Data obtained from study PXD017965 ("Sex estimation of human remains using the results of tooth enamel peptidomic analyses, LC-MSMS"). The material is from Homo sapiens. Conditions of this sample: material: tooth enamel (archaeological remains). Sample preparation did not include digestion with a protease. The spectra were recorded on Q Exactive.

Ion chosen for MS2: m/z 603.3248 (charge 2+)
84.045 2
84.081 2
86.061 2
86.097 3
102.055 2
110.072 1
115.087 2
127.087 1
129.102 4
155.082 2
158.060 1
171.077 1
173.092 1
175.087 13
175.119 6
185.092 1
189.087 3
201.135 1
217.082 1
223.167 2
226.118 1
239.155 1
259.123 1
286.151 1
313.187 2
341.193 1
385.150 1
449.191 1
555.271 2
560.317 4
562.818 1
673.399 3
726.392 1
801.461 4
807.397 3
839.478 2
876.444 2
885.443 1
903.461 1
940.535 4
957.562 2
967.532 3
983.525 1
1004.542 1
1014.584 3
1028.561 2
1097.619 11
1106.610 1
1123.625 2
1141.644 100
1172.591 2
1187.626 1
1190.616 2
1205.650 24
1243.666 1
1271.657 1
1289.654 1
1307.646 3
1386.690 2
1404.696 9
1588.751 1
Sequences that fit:
#1 TM[Oxidation]RQLGSLQR - probable
Modified residues: oxidation on M2; Formula: C48H88N18O16S; Mass error: +0.3 ppm; Matched intensity: 24%; Bond coverage: 5 of 9; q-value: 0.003; From protein: Ameloblastin (AMBN, Q9NP70); Protein's organism: Homo sapiens
Peak labels: 84.045 -> immonium Q-NH3; 86.097 -> immonium L/I; 175.119 -> y1+; 185.092 -> b2-CH4SO+; 286.151 -> y2-NH3+; 341.193 -> b3-CH4SO+; 560.317 -> y5+; 673.399 -> y6+; 726.392 -> b7-CH4SO+; 801.461 -> y7+; 839.478 -> b8-CH4SO+; 940.535 -> y8-NH3+; 957.562 -> y8+; 967.532 -> b9-CH4SO+; 1205.650 -> precursor+